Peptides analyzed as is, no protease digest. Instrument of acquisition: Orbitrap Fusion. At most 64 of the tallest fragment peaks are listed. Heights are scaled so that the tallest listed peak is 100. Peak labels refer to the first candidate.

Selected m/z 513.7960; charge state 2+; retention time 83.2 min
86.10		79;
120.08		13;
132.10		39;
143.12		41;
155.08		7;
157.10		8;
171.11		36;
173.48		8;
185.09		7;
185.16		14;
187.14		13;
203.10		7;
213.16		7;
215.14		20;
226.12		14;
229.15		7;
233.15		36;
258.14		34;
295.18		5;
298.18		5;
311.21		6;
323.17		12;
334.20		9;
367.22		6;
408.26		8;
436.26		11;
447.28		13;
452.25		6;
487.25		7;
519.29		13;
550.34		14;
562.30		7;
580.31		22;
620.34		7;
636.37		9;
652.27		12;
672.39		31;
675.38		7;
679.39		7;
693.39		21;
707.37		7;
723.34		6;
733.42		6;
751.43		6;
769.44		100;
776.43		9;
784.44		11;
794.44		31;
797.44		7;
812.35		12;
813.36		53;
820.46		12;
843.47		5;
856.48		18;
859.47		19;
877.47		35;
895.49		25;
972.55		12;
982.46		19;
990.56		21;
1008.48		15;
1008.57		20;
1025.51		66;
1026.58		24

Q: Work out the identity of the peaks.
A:
ion	m/z
immonium L/I	86.10
y1	132.10
a2	143.12
internal-PG	155.08
internal-SP-CO	157.10
b2	171.11
internal-SP	185.09
internal-TT	203.10
y2-H2O	215.14
internal-PGA	226.12
y2	233.15
b3	258.14
internal-LSP	298.18
internal-PPGA	323.17
y3	334.20
internal-PPGAL	436.26
y4	447.28
b5	452.25
b7-H2O	562.30
b7	580.31
y7	672.39
b8-H2O	675.38
b8	693.39
y8-H2O	751.43
y8	769.44
b9-H2O	776.43
b9	794.44
y9	856.48
b10	895.49
p	1026.58

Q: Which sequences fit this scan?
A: GLSPPGALTTL
Estimated probability: 99%

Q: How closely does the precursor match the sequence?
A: By calculation the m/z is 513.7951, which means an error of +1.7 ppm.

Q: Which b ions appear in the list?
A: b2, b3, b5, b7, b8, b9 and b10.